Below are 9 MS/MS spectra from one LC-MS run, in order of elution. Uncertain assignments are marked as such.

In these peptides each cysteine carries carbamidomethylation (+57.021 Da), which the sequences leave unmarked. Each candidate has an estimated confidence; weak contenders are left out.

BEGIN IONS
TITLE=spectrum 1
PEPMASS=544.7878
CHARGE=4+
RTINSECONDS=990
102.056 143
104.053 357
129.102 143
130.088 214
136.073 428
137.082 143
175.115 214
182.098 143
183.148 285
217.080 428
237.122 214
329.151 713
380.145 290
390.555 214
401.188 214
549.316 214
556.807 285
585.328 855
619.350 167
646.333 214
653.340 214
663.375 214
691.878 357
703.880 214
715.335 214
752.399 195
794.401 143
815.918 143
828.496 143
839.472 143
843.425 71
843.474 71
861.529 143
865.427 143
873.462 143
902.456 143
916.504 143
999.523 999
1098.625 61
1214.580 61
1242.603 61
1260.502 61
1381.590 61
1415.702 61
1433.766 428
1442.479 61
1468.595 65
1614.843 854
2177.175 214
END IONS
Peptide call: QVHALGGMAAQIPIKNDEQR (very likely, 90%)
Modified residues: none
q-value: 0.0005
Ions assigned: 902.456 y7, 999.523 y8, 556.807 y9++, 691.878 y12++, 549.316 b5, 794.401 b8, 865.427 b9, 646.333 b7-NH3, 102.056 immonium E, 104.053 immonium M

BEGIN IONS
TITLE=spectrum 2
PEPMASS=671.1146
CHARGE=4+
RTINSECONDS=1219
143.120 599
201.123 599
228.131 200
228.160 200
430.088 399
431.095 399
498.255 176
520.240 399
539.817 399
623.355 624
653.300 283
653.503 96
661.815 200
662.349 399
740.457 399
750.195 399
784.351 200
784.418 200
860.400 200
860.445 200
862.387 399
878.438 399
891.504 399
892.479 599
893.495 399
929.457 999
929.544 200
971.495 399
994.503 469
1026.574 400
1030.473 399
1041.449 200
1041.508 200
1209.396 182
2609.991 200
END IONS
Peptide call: VGKDKVIVSTSSSLLHTPVDLDNEK (toss-up, 60%)
Ions assigned: 929.457 y8, 878.438 y16++, 971.495 y18++, 740.457 b7

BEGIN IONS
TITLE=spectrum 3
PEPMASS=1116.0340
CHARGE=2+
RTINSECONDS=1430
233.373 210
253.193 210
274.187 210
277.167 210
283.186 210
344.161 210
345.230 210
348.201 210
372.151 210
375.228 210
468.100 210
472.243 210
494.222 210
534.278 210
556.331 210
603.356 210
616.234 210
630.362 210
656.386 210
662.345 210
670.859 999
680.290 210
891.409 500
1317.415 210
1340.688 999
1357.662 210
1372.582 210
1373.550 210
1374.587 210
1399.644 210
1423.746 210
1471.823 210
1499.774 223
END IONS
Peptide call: DLGYTEPDPRDDLNGLDVAR (toss-up, 60%)
Ions assigned: 345.230 y3, 630.362 y6, 1340.688 y12, 670.859 y12++, 1374.587 b12, 662.345 y12-NH3++

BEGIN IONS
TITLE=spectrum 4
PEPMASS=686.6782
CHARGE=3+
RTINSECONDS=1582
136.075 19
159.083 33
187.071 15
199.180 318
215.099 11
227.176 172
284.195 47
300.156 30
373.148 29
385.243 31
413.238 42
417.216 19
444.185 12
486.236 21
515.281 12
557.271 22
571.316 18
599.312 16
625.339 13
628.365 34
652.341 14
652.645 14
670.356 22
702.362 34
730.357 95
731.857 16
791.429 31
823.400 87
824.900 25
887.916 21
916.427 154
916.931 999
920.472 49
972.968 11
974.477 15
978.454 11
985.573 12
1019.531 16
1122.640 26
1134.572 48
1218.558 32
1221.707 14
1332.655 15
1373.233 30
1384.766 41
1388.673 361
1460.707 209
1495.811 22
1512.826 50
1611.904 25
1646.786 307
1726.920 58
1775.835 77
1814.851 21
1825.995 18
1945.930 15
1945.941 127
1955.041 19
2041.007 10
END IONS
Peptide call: LLGEWAGLCQLDREGNAR (near certain, 99%)
Modified residues: only the fixed ones
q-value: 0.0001
Ions assigned: 417.216 y4, 702.362 y6, 1218.558 y10, 1388.673 y12, 730.357 y13++, 823.400 y14++, 887.916 y15++, 916.427 y16++, 972.968 y17++, 227.176 b2, 284.195 b3, 413.238 b4, 599.312 b5, 670.356 b6, 652.341 b6-H2O, 199.180 a2, 385.243 a4, 300.156 internal LGE, 373.148 internal GEW, 444.185 internal GEWA, 486.236 internal LGEW

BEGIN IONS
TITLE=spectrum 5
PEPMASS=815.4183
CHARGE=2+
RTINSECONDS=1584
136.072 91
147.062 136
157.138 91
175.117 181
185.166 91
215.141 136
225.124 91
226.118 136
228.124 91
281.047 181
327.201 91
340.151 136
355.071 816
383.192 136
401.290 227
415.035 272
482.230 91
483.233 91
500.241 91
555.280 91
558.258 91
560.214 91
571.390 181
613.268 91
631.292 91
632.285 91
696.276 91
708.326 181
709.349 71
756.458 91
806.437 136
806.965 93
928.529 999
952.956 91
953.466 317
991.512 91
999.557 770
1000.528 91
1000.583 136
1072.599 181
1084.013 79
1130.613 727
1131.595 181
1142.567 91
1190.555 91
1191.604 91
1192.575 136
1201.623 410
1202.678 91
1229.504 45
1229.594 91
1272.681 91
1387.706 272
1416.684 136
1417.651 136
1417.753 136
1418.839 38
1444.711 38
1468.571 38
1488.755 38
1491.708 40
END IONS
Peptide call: ELDAAMAGDNAGILLR (near certain, 99%)
Modified residues: none
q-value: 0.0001
Ions assigned: 175.117 y1, 401.290 y3, 571.390 y5, 756.458 y7, 928.529 y9, 999.557 y10, 1130.613 y11, 1201.623 y12, 1272.681 y13, 1387.706 y14, 500.241 b5, 225.124 b2-H2O, 340.151 b3-H2O, 482.230 b5-H2O, 613.268 b6-H2O, 215.141 a2

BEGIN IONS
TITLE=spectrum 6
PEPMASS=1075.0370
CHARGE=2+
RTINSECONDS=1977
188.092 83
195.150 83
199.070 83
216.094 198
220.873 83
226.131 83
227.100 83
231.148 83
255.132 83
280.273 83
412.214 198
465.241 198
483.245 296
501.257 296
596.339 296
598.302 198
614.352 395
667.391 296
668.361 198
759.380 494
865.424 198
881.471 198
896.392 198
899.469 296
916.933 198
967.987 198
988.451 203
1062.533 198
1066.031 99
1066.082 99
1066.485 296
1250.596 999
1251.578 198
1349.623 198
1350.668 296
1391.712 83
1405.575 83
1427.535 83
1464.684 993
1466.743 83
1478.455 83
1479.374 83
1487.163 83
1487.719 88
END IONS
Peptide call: SQLTALADVYVNDAFGTAHR (very likely, 90%)
Modified residues: none
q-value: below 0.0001
Ions assigned: 759.380 y7, 988.451 y9, 1250.596 y11, 1349.623 y12, 1464.684 y13, 216.094 b2, 501.257 b5, 614.352 b6, 899.469 b9, 1062.533 b10, 199.070 b2-NH3, 412.214 b4-H2O, 483.245 b5-H2O, 596.339 b6-H2O, 668.361 b7-NH3, 881.471 b9-H2O, 1066.031 prec-H2O++

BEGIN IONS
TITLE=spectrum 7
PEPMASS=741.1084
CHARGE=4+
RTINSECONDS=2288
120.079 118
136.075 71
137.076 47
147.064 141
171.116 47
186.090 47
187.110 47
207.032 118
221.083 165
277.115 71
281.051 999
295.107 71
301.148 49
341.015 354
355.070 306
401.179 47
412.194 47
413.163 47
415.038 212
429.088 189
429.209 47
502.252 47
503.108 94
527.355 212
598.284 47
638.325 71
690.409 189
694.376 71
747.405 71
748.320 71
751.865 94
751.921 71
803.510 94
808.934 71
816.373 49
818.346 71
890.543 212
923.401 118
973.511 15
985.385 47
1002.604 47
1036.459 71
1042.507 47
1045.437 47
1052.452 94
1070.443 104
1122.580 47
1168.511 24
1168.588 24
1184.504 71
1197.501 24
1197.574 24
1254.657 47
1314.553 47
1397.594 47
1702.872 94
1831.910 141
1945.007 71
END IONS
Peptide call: ENGHTPSEAFNETVEEATQSLYPLIGK (very likely, 90%)
Modified residues: none
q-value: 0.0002
Ions assigned: 527.355 y5, 690.409 y6, 803.510 y7, 890.543 y8, 923.401 b9, 1070.443 b10, 1184.504 b11, 1036.459 b19++, 187.110 y2-NH3, 1052.452 b10-H2O, 1397.594 b13-NH3, 748.320 b14-H2O++, 120.079 immonium F, 136.075 immonium Y

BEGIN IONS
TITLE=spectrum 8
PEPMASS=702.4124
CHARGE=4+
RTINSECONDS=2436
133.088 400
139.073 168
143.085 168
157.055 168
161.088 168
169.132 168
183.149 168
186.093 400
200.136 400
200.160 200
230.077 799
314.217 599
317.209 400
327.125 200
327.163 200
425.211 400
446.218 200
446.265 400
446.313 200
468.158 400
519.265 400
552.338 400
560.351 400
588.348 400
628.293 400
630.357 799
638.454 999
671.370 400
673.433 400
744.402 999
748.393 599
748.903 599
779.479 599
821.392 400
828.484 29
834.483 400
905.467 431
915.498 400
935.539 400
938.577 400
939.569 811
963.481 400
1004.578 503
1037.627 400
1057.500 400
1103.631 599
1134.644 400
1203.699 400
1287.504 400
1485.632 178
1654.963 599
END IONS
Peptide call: AKLVLIANDVDPIELVVFLPALCRK (very likely, 90%)
Modified residues: only the fixed ones
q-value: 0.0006
Ions assigned: 744.402 y6, 1004.578 y8, 1103.631 y9, 1654.963 y14, 552.338 y14+++, 200.136 b2, 638.454 b6, 938.577 b9, 1037.627 b10, 446.218 y3-NH3, 1134.644 b11-H2O

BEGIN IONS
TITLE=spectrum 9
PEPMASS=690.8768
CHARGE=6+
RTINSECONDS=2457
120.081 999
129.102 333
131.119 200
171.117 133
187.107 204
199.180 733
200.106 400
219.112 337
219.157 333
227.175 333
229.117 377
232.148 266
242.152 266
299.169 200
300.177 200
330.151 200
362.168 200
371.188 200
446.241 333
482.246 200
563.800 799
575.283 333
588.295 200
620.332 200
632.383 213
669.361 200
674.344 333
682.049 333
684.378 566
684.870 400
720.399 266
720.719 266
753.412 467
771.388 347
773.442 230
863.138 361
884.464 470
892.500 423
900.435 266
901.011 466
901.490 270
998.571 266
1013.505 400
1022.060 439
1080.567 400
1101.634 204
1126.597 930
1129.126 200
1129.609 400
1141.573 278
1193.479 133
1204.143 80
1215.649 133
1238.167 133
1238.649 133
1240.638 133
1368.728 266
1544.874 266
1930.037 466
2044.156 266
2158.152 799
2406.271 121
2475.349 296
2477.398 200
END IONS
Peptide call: ILSEKPSELELQVAQAFVDLEQQSDLKAELRPLQFK (very likely, 90%)
Modified residues: none
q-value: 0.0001
Ions assigned: 632.383 y5, 1101.634 y9, 1544.874 y13, 901.011 y15++, 1930.037 y16, 1022.060 y17++, 2158.152 y18, 1129.126 y19++, 2475.349 y21, 1238.167 y21++, 227.175 b2, 884.464 b8, 1126.597 b10, 563.800 b10++, 684.378 b12++, 1080.567 b29+++, 129.102 y1-H2O, 892.500 y15-NH3++, 199.180 a2, 219.112 internal AF, 229.117 internal DL, 242.152 internal LQ, 299.169 internal QVA, 362.168 internal FVD, 446.241 internal QAFV, 120.081 immonium F

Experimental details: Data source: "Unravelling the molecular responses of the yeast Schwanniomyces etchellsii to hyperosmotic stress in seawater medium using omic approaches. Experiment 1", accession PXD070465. Proteins were digested with trypsin. The experiment used TripleTOF 6600+ as its mass spectrometer.